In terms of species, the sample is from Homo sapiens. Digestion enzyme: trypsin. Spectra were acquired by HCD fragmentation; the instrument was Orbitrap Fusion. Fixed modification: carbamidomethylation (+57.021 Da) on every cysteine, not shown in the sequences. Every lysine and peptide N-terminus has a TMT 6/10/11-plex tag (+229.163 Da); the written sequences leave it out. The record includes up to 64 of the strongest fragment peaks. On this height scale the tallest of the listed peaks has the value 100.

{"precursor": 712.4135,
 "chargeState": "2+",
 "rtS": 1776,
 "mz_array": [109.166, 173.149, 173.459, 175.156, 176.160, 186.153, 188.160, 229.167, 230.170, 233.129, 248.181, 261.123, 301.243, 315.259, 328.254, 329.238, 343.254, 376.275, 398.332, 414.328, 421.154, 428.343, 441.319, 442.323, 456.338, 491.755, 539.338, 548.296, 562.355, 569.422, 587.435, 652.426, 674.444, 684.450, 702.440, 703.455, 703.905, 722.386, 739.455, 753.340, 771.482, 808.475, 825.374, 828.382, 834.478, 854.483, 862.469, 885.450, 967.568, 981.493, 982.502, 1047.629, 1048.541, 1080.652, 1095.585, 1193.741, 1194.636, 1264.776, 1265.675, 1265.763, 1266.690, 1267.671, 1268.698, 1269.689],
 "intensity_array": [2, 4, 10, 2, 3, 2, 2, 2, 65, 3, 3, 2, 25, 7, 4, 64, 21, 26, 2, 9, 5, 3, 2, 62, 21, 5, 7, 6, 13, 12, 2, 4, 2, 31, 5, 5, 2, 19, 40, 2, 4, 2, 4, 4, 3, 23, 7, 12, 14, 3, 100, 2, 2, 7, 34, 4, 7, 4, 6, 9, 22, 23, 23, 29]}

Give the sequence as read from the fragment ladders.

The precursor ion at m/z 712.4135 carries charge 2+, so its neutral mass is 1422.812 Da.

y ladder, starting at 19.018 for water plus a proton, read from the C-terminus:
y1 376.275: +357.257 = K(+229.16)
y2 562.355: +186.080 = W
y3 722.386: +160.031 = C(+57.02)
y4 885.450: +163.064 = Y
y5 982.502: +97.052 = P
y6 1095.585: +113.083 = L/I
The last y ion falls 328.23 short of MH+, which corresponds to V with the terminal +229.16

The b-ion series, read from the N-terminus, with a start of 1.007 (one proton):
b1 329.238: +328.231 = V with the terminal +229.16
b2 442.323: +113.085 = L/I
b4 702.440: +260.117 = a gap that fits L/I + M(+15.99), or P + Y (order open)
b5 862.469: +160.029 = C(+57.02)
b6 1048.541: +186.072 = W
MH+ minus water minus the last b ion: 357.27 = K(+229.16)

Peptide match VLPYCWK; calc. mass 1422.810 Da. The ladders do not distinguish L from I.

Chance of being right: 99%
Peak identities: y1 = 376.275, y2 = 562.355, y3 = 722.386, y4 = 885.450, y5 = 982.502, y5 2+ = 491.755, y6 = 1095.585, y6 2+ = 548.296, b1 = 329.238, b2 = 442.323, b4 = 702.440, b5 = 862.469, b6 = 1048.541, a1 = 301.243, a2 = 414.328, a4 = 674.444, a5 = 834.478, parent-NH3 2+ = 703.905, internal PY-CO = 233.129, internal PY = 261.123, internal PYC = 421.154, whole tag = 230.170
Looks chimeric with: ILIDSIYK, charge 2, m/z 711.95; its peaks: b2 = 456.338, y2 = 539.338, b3 = 569.422, y3 = 652.426, b4 = 684.450, y4 = 739.455, b5 = 771.482, y5 = 854.483, y6 = 967.568, b7 = 1047.629, y7 = 1080.652